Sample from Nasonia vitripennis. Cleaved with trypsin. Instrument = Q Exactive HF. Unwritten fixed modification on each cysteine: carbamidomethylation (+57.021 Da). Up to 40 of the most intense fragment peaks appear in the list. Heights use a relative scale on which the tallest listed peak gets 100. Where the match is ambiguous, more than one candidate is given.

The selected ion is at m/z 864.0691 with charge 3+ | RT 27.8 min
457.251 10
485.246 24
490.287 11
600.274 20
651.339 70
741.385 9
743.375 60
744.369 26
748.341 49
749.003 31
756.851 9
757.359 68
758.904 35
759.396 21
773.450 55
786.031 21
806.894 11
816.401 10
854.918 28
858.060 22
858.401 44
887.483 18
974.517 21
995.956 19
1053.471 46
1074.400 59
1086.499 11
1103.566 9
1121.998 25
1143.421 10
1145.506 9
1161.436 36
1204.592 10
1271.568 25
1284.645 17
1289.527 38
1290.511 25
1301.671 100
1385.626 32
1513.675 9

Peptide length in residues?
A total of 23 residues.

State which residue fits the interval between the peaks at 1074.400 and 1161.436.
gap=87.036; residue=serine (S); residue mass=87.032

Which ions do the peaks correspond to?
  457.251 a4
  485.246 b4
  600.274 b5
  651.339 y12(2+)
  748.341 y20(3+)
  758.904 y14(2+)
  773.450 y7
  786.031 y21(3+)
  816.401 y15(2+)
  858.060 p-H2O(3+)
  858.401 p-NH3(3+)
  887.483 y8
  974.517 y9
  995.956 y18(2+)
  1053.471 y19(2+)
  1074.400 b9
  1103.566 y10
  1121.998 y20(2+)
  1143.421 b10-H2O
  1161.436 b10
  1284.645 y12-NH3
  1289.527 b11
  1301.671 y12

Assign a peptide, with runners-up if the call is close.
FSLHDDEDDSKPTESNPSKNSLK (0.99)